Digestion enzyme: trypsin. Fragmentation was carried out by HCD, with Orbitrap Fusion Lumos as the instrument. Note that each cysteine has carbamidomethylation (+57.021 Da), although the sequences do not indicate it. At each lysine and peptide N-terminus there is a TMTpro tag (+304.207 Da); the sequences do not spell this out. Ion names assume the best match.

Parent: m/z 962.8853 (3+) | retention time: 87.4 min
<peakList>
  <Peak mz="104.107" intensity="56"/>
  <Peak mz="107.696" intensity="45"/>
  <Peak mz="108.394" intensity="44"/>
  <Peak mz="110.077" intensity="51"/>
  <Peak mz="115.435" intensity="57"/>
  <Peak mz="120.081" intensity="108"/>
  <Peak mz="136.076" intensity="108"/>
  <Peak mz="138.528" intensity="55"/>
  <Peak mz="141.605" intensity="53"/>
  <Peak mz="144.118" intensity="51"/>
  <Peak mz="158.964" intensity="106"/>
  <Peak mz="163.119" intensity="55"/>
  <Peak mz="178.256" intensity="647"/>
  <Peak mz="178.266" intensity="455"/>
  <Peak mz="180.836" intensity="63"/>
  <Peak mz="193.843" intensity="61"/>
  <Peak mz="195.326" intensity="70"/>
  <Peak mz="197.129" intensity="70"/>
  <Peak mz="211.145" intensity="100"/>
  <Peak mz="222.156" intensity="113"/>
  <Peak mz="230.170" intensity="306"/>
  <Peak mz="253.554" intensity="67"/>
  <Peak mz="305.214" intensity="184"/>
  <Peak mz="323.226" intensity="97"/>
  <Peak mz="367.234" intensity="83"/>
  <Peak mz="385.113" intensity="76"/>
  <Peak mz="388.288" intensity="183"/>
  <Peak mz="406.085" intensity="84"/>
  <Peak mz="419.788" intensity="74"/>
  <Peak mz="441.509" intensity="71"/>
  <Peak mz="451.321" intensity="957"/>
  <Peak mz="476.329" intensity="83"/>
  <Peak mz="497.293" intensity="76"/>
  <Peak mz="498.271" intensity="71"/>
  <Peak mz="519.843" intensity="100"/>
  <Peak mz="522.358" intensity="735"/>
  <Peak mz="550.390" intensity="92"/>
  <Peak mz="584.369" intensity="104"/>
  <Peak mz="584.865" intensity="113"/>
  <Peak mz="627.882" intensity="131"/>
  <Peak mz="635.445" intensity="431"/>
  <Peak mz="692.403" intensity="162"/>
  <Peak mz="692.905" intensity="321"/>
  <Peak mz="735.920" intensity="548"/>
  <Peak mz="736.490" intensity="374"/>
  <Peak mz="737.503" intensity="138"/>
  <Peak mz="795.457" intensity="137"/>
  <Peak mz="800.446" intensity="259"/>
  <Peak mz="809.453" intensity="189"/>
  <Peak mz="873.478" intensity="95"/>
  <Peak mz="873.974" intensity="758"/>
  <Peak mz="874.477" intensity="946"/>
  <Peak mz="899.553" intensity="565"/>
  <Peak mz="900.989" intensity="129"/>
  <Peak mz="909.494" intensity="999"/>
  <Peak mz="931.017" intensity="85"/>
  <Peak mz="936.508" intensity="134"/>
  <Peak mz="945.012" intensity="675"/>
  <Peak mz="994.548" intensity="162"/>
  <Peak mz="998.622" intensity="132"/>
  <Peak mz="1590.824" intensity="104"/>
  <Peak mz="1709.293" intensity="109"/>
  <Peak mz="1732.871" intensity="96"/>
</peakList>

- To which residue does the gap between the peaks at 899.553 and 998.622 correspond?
  The residue mass of valine (V) is 99.068, which matches the gap of 99.069.

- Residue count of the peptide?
  18 amino acid residues.

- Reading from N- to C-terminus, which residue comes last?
  K (lysine).

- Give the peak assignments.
  120.081 → Imm-F
136.076 → Imm-Y
305.214 → tag ion
419.788 → b2++
451.321 → y1
476.329 → b3++
519.843 → b4++
522.358 → y2
584.369 → b5++
584.865 → b5++ M+1
627.882 → b6++
635.445 → y3
692.403 → b7++
735.920 → b8++
736.490 → y4
800.446 → b9-H2O++
809.453 → b9++
873.974 → b10++
874.477 → b10++ M+1
899.553 → y5
900.989 → b11-NH3++
909.494 → b11++
936.508 → b12-NH3++
945.012 → b12++
994.548 → b13++
998.622 → y6

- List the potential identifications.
  KTLSESESFEAAVYTLAK
Probability: 0.99

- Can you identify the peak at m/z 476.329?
  mz=476.329; ion=b3++; description=the first 3 residues (KTL), charge 2+

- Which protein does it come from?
  N-acylethanolamine-hydrolyzing acid amidase (Naaa, Q9D7V9), residues 227 to 244.

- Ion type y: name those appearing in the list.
  y1, y2, y3, y4, y5 and y6.

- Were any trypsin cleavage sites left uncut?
  The sequence shows 1: after K1.